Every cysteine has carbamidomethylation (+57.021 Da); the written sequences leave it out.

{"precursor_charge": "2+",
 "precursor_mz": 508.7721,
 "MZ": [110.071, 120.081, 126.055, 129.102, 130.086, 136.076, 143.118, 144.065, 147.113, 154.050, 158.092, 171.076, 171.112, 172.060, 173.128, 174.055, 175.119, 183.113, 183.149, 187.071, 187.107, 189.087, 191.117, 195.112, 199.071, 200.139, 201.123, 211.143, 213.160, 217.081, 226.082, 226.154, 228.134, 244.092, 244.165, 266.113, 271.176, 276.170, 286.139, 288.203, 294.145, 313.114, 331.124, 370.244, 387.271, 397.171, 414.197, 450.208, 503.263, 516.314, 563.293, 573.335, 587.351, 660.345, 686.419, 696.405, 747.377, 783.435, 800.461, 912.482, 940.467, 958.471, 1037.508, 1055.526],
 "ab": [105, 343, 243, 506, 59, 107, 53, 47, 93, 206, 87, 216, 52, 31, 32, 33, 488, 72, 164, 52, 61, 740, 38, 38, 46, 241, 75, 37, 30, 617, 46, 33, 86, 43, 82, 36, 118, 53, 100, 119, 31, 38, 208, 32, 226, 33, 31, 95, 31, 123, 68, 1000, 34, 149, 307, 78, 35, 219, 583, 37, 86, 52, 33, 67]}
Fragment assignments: 143.118 (int. LG-CO); 158.092 (y1-NH3); 171.112 (int. LG); 175.119 (y1); 187.071 (int. GE); 189.087 (a2); 199.071 (b2-H2O); 200.139 (int. NL-CO); 213.160 (int. VL); 217.081 (b2); 226.082 (int. EN-H2O); 228.134 (int. NL); 244.092 (int. EN); 271.176 (y2-NH3); 286.139 (int. GEV); 288.203 (y2); 313.114 (b3-H2O); 331.124 (b3); 370.244 (y3-NH3); 387.271 (y3); 414.197 (int. ENLG); 516.314 (y4); 573.335 (y5); 686.419 (y6); 783.435 (y7-NH3); 800.461 (y7); 912.482 (y8-NH3)
Shortlist:
1. SENLGEVLR (99%)
Modifications: none; Error: -0.2 ppm; Share of listed intensity explained: 62%; Observed mass: 1015.530 Da; Residues whose order the peaks leave open: S1-E2

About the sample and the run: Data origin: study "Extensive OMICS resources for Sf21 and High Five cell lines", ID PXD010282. Organisms in this study: Spodoptera frugiperda and Trichoplusia ni. Experimental condition: strain: Sf21; material: cells; extract: tryptic peptides, high pH reversed-phase prefractionated; method: MaxQuant Andromeda peak list, HCD FTMS. Cleaved with trypsin. Fragment peaks have been charge-reduced to 1+ wherever their charge could be determined.